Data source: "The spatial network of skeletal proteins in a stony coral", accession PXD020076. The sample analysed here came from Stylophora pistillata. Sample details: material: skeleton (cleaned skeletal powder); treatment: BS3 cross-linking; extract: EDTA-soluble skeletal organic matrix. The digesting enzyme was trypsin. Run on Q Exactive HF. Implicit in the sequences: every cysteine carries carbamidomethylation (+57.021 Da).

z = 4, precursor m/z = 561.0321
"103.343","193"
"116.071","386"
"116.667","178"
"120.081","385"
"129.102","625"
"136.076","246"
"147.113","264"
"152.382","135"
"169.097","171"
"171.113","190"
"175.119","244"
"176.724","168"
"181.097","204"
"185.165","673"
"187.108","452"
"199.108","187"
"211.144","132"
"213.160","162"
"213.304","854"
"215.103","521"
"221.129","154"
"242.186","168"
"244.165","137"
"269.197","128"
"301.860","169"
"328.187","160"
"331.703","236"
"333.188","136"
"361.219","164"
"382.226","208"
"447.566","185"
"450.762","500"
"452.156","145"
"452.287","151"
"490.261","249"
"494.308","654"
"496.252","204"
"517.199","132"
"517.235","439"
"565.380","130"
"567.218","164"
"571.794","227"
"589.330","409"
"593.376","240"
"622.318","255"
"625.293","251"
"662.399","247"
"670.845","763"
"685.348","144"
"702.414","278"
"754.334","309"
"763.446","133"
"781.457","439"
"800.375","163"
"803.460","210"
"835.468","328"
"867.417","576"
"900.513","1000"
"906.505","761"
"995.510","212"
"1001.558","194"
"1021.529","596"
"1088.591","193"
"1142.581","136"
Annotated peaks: y1 +R at 175.12 | y3 +SA at 333.19 | y4 +Y at 496.25 | y5 +E at 625.29 | y6 +E at 754.33 | y7 +L at 867.42 | y8 +K at 995.51 | y9 +F at 1142.58 | y9^2+ at 571.79 | y10^2+ +T at 622.32 | y11^2+ +P at 670.85 | y11^3+ at 447.57 | b2 +LK at 242.19 | b6 at 685.35 | b7 +D at 800.38 | immonium F at 120.08 | immonium Y at 136.08
Best candidate: LKDVNDDTPTFKLEEYSAR [99%]
Molecular formula: C98H153N25O35 | Theoretical neutral mass: 2240.0961 Da | Bond coverage: 13 of 18 | Precursor neutral mass: 2240.099 Da